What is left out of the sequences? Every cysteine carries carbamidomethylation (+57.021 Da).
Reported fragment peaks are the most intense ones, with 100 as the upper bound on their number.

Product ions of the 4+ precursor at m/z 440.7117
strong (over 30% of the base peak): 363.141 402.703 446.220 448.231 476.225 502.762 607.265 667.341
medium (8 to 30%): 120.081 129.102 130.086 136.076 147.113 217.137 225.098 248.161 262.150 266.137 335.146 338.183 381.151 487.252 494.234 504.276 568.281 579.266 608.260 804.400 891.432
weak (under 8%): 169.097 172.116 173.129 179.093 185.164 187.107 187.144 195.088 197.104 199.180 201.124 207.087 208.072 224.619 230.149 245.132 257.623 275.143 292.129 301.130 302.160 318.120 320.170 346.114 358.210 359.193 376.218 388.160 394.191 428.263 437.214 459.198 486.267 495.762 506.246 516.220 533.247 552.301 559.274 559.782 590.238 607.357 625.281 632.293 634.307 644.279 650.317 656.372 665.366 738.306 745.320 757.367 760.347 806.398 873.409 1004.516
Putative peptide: ENHLMMLSHYQQTK
Match probability: 99%
Calculated monoisotopic mass: 1758.8182 Da; Mass error: -0.3 ppm; Explained intensity: 78%; Residues the ladder does not order: E1-N2
Fragment ions: 129.102 is y1-18, 130.086 is y1-17, 136.076 is imm(Y), 147.113 is y1, 173.129 is int. LS-28, 197.104 is int. SH-28, 201.124 is int. LS, 207.087 is int. SH-18, 217.137 is int. LM-28, 225.098 is int. SH, 230.149 is y2-18, 245.132 is int. LM, 248.161 is y2, 292.129 is int. YQ, 301.130 is int. HY, 320.170 is int. LSH-18, 338.183 is int. LSH, 358.210 is y3-18, 359.193 is y3-17, 363.141 is b3-18, 376.218 is y3, 381.151 is b3, 388.160 is int. SHY, 394.191 is y6-17(2+), 402.703 is y6(2+), 437.214 is y7-18(2+), 446.220 is y7(2+), 476.225 is b4-18, 486.267 is y4-18, 487.252 is y4-17, 494.234 is b4, 502.762 is y8(2+), 504.276 is y4, 506.246 is y12(3+), 516.220 is int. SHYQ, 559.274 is y9-18(2+), 568.281 is y9(2+), 607.265 is b5-18, 625.281 is b5, 650.317 is y5-17, 667.341 is y5, 738.306 is b6-18, 804.400 is y6, 891.432 is y7, 1004.516 is y8

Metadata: The proteins underwent trypsin digestion. Fragmentation was carried out by HCD, with Q Exactive as the instrument.